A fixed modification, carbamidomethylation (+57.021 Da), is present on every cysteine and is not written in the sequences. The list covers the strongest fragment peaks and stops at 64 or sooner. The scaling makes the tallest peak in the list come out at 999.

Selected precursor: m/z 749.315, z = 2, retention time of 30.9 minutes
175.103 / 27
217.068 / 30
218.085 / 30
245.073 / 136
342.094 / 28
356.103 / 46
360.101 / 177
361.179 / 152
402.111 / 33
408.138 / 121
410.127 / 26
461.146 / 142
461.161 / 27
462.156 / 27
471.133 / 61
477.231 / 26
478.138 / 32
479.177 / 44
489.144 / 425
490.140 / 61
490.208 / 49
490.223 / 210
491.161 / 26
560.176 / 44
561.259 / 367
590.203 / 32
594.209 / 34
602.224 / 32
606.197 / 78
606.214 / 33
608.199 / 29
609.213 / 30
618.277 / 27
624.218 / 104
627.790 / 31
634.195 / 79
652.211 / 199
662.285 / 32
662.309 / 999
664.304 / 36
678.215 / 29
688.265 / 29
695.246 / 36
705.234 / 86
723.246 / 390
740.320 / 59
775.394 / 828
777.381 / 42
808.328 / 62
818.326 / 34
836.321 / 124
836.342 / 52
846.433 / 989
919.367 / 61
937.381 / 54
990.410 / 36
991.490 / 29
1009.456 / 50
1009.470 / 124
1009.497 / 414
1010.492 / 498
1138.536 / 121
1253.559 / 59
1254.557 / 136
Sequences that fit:
#1 DEDEYALTAEGER [0.99]
PTMs: none
Chemical formula: C61H92N16O28
Share of listed intensity explained: 82%
Bond coverage: 9 of 12
From protein: DZANK-type domain-containing protein (NEF87_000704, A0ABY6HPD2)
Species: Candidatus Lokiarchaeum
Residues the ladder does not order: D1-E2, G11-R13
Labelled peaks:
175.103 / 27 "?"
217.068 / 30 "?"
218.085 / 30 "?"
245.073 / 136 "b2"
342.094 / 28 "b3-H2O"
356.103 / 46 "?"
360.101 / 177 "b3"
361.179 / 152 "y3"
402.111 / 33 "?"
408.138 / 121 "int. DEY"
410.127 / 26 "?"
461.146 / 142 "?"
461.161 / 27 "?"
462.156 / 27 "?"
471.133 / 61 "b4-H2O"
477.231 / 26 "int. EYAL"
478.138 / 32 "?"
479.177 / 44 "int. DEYA"
489.144 / 425 "b4"
490.140 / 61 "?"
490.208 / 49 "?"
490.223 / 210 "y4"
491.161 / 26 "?"
560.176 / 44 "?"
561.259 / 367 "y5"
590.203 / 32 "?"
594.209 / 34 "?"
602.224 / 32 "?"
606.197 / 78 "?"
606.214 / 33 "?"
608.199 / 29 "?"
609.213 / 30 "?"
618.277 / 27 "y11-H2O^2"
624.218 / 104 "?"
627.790 / 31 "?"
634.195 / 79 "b5-H2O"
652.211 / 199 "b5"
662.285 / 32 "?"
662.309 / 999 "y6"
664.304 / 36 "?"
678.215 / 29 "?"
688.265 / 29 "?"
695.246 / 36 "a6"
705.234 / 86 "b6-H2O"
723.246 / 390 "b6"
740.320 / 59 "p-H2O^2"
775.394 / 828 "y7"
777.381 / 42 "?"
808.328 / 62 "a7"
818.326 / 34 "b7-H2O"
836.321 / 124 "b7"
836.342 / 52 "?"
846.433 / 989 "y8"
919.367 / 61 "b8-H2O"
937.381 / 54 "b8"
990.410 / 36 "b9-H2O"
991.490 / 29 "y9-H2O"
1009.456 / 50 "?"
1009.470 / 124 "?"
1009.497 / 414 "y9"
1010.492 / 498 "y9 M+1"
1138.536 / 121 "y10"
1253.559 / 59 "y11"
1254.557 / 136 "?"

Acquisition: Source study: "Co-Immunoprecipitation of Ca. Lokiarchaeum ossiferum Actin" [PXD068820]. Sample origin: Candidatus Lokiarchaeum ossiferum. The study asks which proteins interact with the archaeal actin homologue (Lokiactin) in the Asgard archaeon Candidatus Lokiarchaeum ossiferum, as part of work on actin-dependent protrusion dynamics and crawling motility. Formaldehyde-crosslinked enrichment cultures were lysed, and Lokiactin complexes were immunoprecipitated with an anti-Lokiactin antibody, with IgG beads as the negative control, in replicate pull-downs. Recorded for this sample: material: formaldehyde-crosslinked cell lysate; treatment: anti-Lokiactin antibody pull-down; extract: immunoprecipitation, on-bead digest. Protease used: trypsin. The peptides were measured on timsTOF HT.